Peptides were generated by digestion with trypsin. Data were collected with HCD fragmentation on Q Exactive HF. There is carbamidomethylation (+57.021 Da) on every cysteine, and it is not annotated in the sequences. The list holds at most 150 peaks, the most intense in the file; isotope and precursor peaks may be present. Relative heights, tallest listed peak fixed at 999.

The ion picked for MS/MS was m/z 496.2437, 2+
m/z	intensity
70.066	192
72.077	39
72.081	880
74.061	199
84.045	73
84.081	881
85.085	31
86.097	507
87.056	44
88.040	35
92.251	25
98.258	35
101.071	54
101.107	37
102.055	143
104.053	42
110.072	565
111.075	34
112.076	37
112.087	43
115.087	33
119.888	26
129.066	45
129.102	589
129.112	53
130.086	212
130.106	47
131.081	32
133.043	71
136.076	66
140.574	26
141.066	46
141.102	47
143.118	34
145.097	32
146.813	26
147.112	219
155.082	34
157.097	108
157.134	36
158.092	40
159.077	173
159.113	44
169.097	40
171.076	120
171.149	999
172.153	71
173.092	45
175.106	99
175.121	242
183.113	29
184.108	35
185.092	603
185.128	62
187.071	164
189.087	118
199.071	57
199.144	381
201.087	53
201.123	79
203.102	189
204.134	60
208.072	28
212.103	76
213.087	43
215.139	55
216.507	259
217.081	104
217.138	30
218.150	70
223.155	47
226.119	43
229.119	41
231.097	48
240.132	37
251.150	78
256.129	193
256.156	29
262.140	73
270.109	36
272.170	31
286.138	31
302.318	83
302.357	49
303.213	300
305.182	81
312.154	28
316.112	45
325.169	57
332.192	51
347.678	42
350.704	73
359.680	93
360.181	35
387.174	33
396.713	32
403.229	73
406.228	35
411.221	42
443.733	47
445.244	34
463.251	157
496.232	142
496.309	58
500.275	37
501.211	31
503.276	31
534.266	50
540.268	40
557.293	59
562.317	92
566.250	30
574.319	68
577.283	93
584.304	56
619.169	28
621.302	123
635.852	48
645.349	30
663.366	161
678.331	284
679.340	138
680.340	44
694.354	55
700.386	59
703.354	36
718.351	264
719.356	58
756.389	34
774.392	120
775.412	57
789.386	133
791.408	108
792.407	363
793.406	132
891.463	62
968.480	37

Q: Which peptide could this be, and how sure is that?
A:
  TTAPSMANAK | 90%

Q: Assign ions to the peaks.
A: 147.112 (y1+), 218.150 (y2+), 332.192 (y3+), 403.229 (y4+), 534.266 (y5+), 621.302 (y6+), 718.351 (y7+), 359.680 (y7++), 789.386 (y8+), 203.102 (b2+), 129.102 (y1-H2O+), 130.086 (y1-NH3+), 201.123 (y2-NH3+), 185.092 (b2-H2O+), 256.129 (b3-H2O+), 74.061 (a1+), 175.106 (a2+), 501.211 (internal PSMAN), 70.066 (P immonium), 84.081 (K-NH3 immonium), 87.056 (N immonium), 101.107 (K immonium), 104.053 (M immonium), 85.085 (K-NH3 immonium isotope), 130.106 (y1-H2O+ isotope), 360.181 (y7++ isotope), 719.356 (y7+ isotope)
Further peaks fit a co-eluting peptide: VVETVGTTGK, charge 2, m/z 495.78; its peaks: 199.144 (b2+), 204.134 (y2+), 305.182 (y3+), 406.228 (y4+), 463.251 (y5+), 562.317 (y6+), 663.366 (y7+), 792.407 (y8+)